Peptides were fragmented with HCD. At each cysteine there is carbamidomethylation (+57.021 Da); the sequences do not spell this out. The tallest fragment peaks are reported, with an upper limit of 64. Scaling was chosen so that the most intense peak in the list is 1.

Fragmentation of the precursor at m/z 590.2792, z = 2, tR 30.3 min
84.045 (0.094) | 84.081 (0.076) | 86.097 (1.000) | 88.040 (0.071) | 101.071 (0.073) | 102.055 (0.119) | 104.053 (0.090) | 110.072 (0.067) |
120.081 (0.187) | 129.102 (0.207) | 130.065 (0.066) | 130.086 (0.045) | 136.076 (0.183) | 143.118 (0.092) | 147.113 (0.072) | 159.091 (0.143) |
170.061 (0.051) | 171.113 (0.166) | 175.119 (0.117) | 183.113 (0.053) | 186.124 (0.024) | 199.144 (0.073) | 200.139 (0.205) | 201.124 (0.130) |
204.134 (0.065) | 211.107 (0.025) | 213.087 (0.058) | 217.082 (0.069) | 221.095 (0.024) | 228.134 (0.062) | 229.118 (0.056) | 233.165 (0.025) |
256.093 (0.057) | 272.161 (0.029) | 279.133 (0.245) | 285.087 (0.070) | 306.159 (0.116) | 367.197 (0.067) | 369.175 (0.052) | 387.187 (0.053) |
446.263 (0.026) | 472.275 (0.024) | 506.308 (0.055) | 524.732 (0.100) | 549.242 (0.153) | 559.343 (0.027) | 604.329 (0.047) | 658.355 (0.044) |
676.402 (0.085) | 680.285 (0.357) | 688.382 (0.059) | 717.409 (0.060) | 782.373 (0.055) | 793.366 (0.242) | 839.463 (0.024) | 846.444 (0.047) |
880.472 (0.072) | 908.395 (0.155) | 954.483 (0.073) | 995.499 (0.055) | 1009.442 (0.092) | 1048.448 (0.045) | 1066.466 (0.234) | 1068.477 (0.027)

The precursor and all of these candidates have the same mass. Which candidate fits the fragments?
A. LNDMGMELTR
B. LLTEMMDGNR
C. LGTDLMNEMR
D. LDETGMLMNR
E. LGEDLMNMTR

LGTDLMNEMR, option C.

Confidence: 0.99
Interpreted peaks: imm. E-H2O at 84.045, imm. L/I at 86.097, imm. D at 88.040, imm. E at 102.055, imm. M at 104.053, a2 at 143.118, b2 at 171.113, y1 at 175.119, internal DL-CO at 201.124, internal TD at 217.082, internal DL at 229.118, b3 at 272.161, y2 at 306.159, b4-H2O at 369.175, b4 at 387.187, y9-H2O 2+ at 524.732, y4 at 549.242, y5 at 680.285, y6 at 793.366, y7 at 908.395, y8 at 1009.442, y9-H2O at 1048.448, y9 at 1066.466